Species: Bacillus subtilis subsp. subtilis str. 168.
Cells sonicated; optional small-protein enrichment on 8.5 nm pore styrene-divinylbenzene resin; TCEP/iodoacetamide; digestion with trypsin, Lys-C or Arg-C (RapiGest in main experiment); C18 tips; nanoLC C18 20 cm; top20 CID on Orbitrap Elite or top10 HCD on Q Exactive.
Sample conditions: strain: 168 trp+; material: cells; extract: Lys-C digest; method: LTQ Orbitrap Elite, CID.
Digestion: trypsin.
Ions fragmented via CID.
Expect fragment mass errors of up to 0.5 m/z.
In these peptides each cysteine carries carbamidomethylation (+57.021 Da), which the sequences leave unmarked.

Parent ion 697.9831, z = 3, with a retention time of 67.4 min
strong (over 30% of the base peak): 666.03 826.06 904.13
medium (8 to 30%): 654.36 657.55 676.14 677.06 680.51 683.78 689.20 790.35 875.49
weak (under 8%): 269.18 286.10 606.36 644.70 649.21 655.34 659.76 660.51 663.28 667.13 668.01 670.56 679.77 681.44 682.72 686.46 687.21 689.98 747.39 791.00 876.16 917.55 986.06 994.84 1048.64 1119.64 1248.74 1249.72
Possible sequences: {"(+43.01)-NKGVAYCPHCDGPLFEGK": 0.30, "NK(+43.01)GVAYCPHCDGPLFEGK": 0.10}
Neutral mass: 2090.927 Da
Peak assignments for the leading candidate:
904.13  y16^2
826.06  y14^2
676.14  b6
677.06  b6 13C
790.35  y13^2
875.49  y15^2
286.10  b2
269.18  b2-NH3
747.39  y7